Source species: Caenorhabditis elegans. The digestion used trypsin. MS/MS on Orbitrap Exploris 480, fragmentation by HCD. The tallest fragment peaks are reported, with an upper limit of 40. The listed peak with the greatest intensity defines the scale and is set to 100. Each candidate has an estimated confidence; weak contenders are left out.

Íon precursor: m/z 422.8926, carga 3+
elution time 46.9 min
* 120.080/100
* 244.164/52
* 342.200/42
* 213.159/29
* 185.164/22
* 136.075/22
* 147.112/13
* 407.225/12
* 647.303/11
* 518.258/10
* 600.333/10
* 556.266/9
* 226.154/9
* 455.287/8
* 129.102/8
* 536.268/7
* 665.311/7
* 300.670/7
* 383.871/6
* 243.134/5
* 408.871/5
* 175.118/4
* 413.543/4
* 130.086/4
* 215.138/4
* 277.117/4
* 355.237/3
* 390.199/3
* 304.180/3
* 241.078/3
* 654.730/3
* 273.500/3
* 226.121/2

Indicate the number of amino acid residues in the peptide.
Its length is 10 residues.

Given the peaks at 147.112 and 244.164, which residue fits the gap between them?
The residue matching the gap of 97.052 is proline (P), residue mass 97.053.

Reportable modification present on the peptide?
No modification to report.

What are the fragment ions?
147.11 y_1, 244.16 y_2, 407.23 y_3, 536.27 y_4, 665.31 y_5, 213.16 b_2, 342.20 b_3, 455.29 b_4, 129.10 y_1-H2O, 130.09 y_1-NH3, 226.15 y_2-H2O, 390.20 y_3-NH3, 518.26 y_4-H2O, 647.30 y_5-H2O, 185.16 a_2, 215.14 internal-EL-CO, 243.13 internal-EL, 277.12 internal-FE, 120.08 Imm-F, 136.08 Imm-Y

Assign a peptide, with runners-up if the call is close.
LVELFEEYPK, 0.99

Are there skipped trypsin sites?
Count: 0.

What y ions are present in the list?
y1, y2, y3, y4 and y5.